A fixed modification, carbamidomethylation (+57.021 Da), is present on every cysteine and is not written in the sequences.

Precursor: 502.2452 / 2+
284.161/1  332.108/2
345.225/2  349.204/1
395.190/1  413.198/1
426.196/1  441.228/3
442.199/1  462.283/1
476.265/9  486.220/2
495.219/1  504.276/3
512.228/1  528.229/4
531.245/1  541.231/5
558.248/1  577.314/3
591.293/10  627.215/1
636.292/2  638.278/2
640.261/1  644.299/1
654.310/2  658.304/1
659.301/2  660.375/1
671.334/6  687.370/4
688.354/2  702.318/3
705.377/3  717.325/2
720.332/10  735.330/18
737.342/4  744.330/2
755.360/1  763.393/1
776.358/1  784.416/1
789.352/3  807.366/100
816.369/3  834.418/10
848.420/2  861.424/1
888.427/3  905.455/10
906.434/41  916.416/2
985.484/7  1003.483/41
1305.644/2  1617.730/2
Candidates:
- PVSEDMLGR | 0.99
Formula: C41H70N12O15S
Monoisotopic mass: 1002.4804 Da
Precursor mass error: -4.6 ppm
Cleavage: one end was not made by the enzyme
Order not fixed by the main ion series: L7-R9
Matched peaks: b3 at 284.161 | int(SED) at 332.108 | y3 at 345.225 | b4-H2O at 395.190 | b4 at 413.198 | y4 at 476.265 | b5 at 528.229 | y5 at 591.293 | y6-H2O at 702.318 | y6 at 720.332 | y7-H2O at 789.352 | y7 at 807.366 | y8-H2O at 888.427 | y8 at 906.434 | precursor at 1003.483

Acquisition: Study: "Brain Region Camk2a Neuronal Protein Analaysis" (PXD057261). The analysed material came from Mus musculus. Camk2a+ excitatory neurons in mice were labelled in vivo with a cell-type-specific BONCAT tool (mutant PheRS expressed under Camk2a-Cre), brain regions were dissected, and labelled nascent proteins were enriched and analysed by LC-MS. These runs compare cortex from a BONCAT transgenic mouse with a wild-type background control to identify labelled neuronal proteins. Sample conditions: extract: BONCAT-labelled protein enrichment (DBCO beads). Proteolytic enzyme: trypsin. The instrument was timsTOF Pro.